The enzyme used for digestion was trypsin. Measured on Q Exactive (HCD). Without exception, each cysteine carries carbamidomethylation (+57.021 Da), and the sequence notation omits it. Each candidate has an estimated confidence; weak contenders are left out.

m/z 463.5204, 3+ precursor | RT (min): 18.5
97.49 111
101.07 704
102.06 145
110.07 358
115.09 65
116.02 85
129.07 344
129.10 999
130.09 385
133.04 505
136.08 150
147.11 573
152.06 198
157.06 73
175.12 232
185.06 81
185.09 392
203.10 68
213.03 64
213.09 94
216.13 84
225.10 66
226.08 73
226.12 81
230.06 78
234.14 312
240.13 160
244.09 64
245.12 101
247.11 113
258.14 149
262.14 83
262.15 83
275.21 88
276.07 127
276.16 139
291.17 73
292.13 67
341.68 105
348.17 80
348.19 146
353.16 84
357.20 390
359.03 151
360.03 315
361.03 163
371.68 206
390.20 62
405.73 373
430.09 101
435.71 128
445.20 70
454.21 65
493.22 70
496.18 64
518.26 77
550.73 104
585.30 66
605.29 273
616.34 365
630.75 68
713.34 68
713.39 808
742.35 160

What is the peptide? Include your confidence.
GACDDGAHSQNEK
Confidence: 0.99
Not ruled out: none

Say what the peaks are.
  129.10 y1-H2O+
  101.07 a2+
  147.11 y1+
  133.04 imm(C(cam))
  130.09 y1-NH3+
  110.07 imm(H)
  129.07 b2+
  605.29 y5+
  371.68 y6++
  742.35 y6+
  258.14 y2-H2O+
  102.06 imm(E)
  276.16 y2+
  435.71 y8++
  550.73 y10++
  353.16 internal-HSQ
  518.26 y4+
  493.22 y9++
  630.75 y11++
  244.09 internal-DGA
  390.20 y3+

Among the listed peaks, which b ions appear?
b2.